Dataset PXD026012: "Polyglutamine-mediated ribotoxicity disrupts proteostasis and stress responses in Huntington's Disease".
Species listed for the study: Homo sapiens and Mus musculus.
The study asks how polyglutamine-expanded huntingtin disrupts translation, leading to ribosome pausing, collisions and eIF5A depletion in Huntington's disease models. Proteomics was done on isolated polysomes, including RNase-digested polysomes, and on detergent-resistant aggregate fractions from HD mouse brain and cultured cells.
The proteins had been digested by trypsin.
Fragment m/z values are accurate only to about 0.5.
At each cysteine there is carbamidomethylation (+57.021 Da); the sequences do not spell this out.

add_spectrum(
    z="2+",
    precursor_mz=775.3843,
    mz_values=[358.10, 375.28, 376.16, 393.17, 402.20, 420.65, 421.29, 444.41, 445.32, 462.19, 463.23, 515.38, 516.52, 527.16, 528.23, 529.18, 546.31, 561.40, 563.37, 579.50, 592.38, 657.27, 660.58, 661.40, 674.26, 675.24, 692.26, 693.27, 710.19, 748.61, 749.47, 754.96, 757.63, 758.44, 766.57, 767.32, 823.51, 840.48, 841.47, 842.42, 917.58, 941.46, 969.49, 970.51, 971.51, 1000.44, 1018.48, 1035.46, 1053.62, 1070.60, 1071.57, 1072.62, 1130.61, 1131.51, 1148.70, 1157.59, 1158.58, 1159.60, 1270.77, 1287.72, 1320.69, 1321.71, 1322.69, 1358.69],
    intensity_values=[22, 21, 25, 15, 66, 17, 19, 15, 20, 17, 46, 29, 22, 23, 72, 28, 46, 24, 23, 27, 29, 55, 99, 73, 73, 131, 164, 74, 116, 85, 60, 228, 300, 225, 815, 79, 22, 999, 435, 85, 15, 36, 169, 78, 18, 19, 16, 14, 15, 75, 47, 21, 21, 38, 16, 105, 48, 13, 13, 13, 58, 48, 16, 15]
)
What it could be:
* QTYSTEPNNLK[Formyl]AR [probable]
Error: +0.5 ppm | Explained intensity: 64% | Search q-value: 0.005 | Observed mass: 1548.754 Da
Peak assignments: 375.28 b3-18 | 376.16 b3-17 | 393.17 b3 | 402.20 y3 | 462.19 b4-18 | 463.23 b4-17 | 515.38 y4 | 563.37 b5-18 | 579.50 y10(2+) | 660.58 y11(2+) | 692.26 b6-18 | 710.19 b6 | 766.57 prec-18(2+) | 823.51 y7-17 | 840.48 y7 | 841.47 y7+i | 969.49 y8 | 970.51 y8+i | 1035.46 b9 | 1070.60 y9 | 1071.57 y9+i | 1130.61 b10-18 | 1131.51 b10-17 | 1157.59 y10 | 1158.58 y10+i | 1320.69 y11 | 1321.71 y11+i